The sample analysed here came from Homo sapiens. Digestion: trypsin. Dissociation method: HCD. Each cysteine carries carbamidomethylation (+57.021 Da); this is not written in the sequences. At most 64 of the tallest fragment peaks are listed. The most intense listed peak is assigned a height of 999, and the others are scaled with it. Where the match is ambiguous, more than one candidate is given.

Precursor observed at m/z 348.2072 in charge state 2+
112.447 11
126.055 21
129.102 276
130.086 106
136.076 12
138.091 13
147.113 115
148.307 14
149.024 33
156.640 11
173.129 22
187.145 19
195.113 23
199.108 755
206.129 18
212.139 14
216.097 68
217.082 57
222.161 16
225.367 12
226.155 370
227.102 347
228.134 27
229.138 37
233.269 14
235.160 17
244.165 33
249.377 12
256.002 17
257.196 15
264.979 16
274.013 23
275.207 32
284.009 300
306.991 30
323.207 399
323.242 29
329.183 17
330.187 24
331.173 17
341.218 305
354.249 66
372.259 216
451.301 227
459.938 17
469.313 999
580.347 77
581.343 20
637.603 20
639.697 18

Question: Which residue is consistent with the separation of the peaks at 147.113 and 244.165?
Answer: For a gap of 97.052, the match is proline (P), with residue mass 97.053.

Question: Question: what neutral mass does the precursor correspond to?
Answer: 694.400 Da, i.e. (m/z − 1.00728) × 2.

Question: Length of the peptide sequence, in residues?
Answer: Residues: 6.

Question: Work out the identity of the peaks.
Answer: y1 (147.113), y2 (244.165), y3 (372.259), y4 (469.313), y4++ (235.160), b2 (227.102), y1-H2O (129.102), y1-NH3 (130.086), y2-H2O (226.155), y3-H2O (354.249), y4-H2O (451.301), y5-H2O (580.347), a2 (199.108), int PKP (323.207)

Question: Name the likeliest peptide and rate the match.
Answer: PEPKPK
Probability: 0.95
Next best: none